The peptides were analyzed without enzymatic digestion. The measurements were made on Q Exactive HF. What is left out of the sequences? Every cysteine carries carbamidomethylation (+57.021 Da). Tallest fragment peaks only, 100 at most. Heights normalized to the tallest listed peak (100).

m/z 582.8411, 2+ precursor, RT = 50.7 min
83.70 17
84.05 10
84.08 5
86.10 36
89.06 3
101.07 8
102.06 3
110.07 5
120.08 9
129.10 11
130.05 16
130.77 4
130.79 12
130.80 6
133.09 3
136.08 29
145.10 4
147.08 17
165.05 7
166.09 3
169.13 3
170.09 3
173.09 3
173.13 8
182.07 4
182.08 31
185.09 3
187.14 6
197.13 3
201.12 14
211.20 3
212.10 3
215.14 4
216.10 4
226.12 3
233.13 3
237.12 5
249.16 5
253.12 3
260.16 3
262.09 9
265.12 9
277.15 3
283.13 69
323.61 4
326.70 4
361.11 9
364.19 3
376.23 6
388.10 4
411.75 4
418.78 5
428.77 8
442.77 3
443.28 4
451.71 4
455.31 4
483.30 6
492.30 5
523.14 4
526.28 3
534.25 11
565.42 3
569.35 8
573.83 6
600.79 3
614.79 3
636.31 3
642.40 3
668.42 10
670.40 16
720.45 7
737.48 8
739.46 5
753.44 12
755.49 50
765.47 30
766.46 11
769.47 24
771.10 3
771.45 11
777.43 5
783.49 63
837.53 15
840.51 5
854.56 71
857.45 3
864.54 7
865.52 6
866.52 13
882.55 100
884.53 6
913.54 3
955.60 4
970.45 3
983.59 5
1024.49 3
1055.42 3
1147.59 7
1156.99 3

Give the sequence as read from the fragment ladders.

The 2+ precursor at m/z 582.8411 corresponds to a neutral mass of 1163.668 Da.

Beginning at a proton (1.007), read the b ions from the N-terminus:
b? 455.31: +454.30 = an unread stretch
b? 569.35: +114.04 = N
b? 670.40: +101.05 = T
b? 783.49: +113.09 = L/I
b? 882.55: +99.06 = V
b? 983.59: +101.04 = T
MH+ minus water minus the last b ion: 163.07 = Y

Combined: {454.30}NTLVTY. These steps give only the mass of each gap. L stands for leucine or isoleucine, which have the same mass.

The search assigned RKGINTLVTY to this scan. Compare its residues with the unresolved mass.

The gap of 454.30 is RKGI, calculated 454.302.
Its calculated mass is 1163.666 Da, and the precursor gives 1163.668.

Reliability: 99%
Assigned peaks:
- imm K-NH3, 84.08
- imm L/I, 86.10
- imm Y, 136.08
- int VT-CO, 173.13
- y_1+, 182.08
- int TL-CO, 187.14
- int TL-H2O, 197.13
- int VT, 201.12
- int TL, 215.14
- int NT, 216.10
- y_2-H2O+, 265.12
- y_2+, 283.13
- b_6-H2O++, 326.70
- y_3-H2O+, 364.19
- b_4+, 455.31
- b_9-H2O++, 483.30
- b_9++, 492.30
- b_5+, 569.35
- prec-H2O++, 573.83
- a_6+, 642.40
- b_6+, 670.40
- a_7+, 755.49
- b_7-H2O+, 765.47
- b_7-NH3+, 766.46
- b_7+, 783.49
- a_8+, 854.56
- b_8-H2O+, 864.54
- b_8-NH3+, 865.52
- b_8+, 882.55
- a_9+, 955.60
- b_9+, 983.59